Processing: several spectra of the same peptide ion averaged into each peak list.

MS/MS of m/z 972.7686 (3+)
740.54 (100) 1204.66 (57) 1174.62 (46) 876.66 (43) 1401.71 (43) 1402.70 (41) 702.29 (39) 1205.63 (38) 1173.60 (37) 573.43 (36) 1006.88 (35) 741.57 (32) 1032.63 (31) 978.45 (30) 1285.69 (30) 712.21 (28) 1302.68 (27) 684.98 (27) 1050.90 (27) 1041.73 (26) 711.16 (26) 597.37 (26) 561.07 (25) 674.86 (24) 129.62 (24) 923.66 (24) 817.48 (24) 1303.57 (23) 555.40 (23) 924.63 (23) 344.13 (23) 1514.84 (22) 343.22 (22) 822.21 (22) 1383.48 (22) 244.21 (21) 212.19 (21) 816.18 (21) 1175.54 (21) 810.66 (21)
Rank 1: VDQTQNMSGPNTEIVQENNN(deam)ETHTSK
Match probability: 40%
Could also be: VDQTQNMSGPNTEIVQENN(deam)NETHTSK (25%); VDQTQNMSGPNTEIVQEN(deam)NNETHTSK (15%); VDQTQNMSGPNTEIVQ(deam)ENNNETHTSK (10%)
Assignments for the first candidate: 343.22 (b3) | 555.40 (y5-H2O or b5-NH3) | 573.43 (y5) | 702.29 (y6 or b13++) | 817.48 (y7 or b7) | 978.45 (y17++) | 1006.88 (y18++) | 1041.73 (b19-H2O++ or y19-H2O++) | 1050.90 (y19++ or b19++) | 1174.62 (y10) | 1175.54 (y10 M+1) | 1285.69 (y11-NH3) | 1302.68 (y11) | 1303.57 (y11 M+1) | 1401.71 (y12) | 1514.84 (y13)

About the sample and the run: Sample source (organism): Zea mays. Precursor fragmentation: HCD. Fragment masses are of low resolution, good to about 0.5 m/z.